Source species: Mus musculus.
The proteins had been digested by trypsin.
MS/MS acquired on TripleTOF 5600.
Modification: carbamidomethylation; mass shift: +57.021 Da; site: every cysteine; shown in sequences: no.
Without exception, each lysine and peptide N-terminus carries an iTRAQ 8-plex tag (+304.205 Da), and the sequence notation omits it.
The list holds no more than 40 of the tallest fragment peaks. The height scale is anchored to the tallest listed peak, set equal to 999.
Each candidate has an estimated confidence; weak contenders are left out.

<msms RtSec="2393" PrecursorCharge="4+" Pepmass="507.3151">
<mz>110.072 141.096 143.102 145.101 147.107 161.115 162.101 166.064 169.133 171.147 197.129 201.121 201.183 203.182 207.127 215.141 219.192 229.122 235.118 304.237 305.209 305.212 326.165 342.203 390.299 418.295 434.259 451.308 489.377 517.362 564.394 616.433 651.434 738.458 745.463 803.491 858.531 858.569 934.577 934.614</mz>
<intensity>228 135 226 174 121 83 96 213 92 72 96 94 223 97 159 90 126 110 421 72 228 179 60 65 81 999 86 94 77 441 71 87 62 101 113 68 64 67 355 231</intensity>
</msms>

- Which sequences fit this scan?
  LVVELPHPVSSKL
Assignment confidence: 99%

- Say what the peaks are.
  418.295 → b1
517.362 → b2
235.118 → int PH
934.577 → y6
110.072 → H immonium
305.212 → whole tag
745.463 → b4
738.458 → y4
197.129 → int PV
169.133 → int PV-CO
616.433 → b3
390.299 → a1
489.377 → a2
564.394 → y2
803.491 → int PVSSK
858.569 → b5
651.434 → y3

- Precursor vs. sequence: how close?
  The deviation from the calculated m/z of 507.3185 is -6.6 ppm.

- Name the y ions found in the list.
  y2, y3, y4 and y6.

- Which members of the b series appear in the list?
  b1, b2, b3, b4 and b5.

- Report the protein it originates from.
  Prostaglandin reductase-3 (Ptgr3, Q8BGC4), residues 365 to 377.